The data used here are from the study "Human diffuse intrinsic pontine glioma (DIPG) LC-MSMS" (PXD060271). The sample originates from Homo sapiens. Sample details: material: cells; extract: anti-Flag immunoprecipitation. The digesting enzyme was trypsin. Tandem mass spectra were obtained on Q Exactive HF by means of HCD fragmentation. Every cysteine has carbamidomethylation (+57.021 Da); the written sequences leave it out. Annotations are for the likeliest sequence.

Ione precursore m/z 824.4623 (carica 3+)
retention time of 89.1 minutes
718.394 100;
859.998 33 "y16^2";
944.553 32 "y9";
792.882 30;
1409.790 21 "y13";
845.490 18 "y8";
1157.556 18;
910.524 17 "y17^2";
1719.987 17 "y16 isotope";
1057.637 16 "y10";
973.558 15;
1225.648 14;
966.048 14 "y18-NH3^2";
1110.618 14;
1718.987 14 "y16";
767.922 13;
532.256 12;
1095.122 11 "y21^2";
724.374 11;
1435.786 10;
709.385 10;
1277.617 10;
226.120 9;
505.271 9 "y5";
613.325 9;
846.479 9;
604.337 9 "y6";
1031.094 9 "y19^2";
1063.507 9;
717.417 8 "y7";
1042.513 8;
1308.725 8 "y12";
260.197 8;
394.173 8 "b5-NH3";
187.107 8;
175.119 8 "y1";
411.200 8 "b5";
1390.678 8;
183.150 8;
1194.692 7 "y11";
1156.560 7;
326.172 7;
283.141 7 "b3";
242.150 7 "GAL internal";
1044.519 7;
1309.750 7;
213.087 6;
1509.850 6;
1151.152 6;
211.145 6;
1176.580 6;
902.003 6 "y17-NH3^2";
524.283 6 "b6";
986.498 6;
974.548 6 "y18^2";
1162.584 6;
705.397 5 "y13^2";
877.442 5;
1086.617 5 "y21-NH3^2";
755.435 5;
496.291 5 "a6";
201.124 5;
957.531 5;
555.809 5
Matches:
1. GPQGALQTPIVTNHLVQLVTAASR, confident
Modified residues: none
Formula: C108H183N33O33
Monoisotopic mass: 2470.3656 Da
Precursor mass error: -0.2 ppm
Share of listed intensity explained: 42%
Bonds covered: 15 of 23
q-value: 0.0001
Source protein: Homologous recombination OB-fold protein (HROB, Q8N3J3)
Position in protein: 358-381
Protein's organism: Homo sapiens
Neutral mass: 2470.365 Da
Order not fixed by the main ion series: G1-Q3, G4-A5, P9-V11, T20-S23